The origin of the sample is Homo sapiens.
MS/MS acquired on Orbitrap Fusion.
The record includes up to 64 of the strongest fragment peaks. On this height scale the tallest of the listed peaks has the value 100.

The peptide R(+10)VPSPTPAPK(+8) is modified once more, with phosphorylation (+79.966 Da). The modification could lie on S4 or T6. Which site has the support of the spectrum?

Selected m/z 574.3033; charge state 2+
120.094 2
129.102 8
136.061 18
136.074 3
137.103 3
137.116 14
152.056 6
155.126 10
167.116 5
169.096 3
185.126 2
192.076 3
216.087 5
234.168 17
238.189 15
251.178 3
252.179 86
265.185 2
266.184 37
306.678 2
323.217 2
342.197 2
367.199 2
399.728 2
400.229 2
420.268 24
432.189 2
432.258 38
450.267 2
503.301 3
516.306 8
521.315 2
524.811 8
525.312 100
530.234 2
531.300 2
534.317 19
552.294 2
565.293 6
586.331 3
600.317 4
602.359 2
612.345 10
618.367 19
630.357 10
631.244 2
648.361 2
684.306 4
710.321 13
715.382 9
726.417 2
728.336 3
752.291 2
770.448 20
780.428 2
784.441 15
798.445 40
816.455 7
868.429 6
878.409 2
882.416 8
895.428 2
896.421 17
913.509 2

The assignment to S4 agrees with y(5) at 521.315, b(4) at 530.234 and y(6) at 618.367, while the assignment to T6 does not. Position of the modification: S4. Written out: R(+10)VPS(ph)PTPAPK(+8).

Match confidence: very strong
What each peak is:
y(1) 155.126
y(2) 252.179
y(3) 323.217
y(4) 420.268
y(5) 521.315
y(6) 618.367
y(8) 882.416
b(2) 266.184
b(4) 530.234
b(6) 728.336
b(8) 896.421
y(1)-H2O 137.116
y(2)-H2O 234.168
y(5)-H2O 503.301
y(8)-H3PO4 784.441
b(4)-H3PO4 432.258
b(6)-H3PO4 630.357
b(6)-H2O 710.321
b(8)-H3PO4 798.445
b(8)-H2O 878.409
b(8)-H3PO4++ 399.728
a(2) 238.189
a(8) 868.429
precursor-H3PO4++ 525.312
precursor-H2O++ 565.293
int PA 169.096
int PTPA 367.199
int PS(ph)PTPA 631.244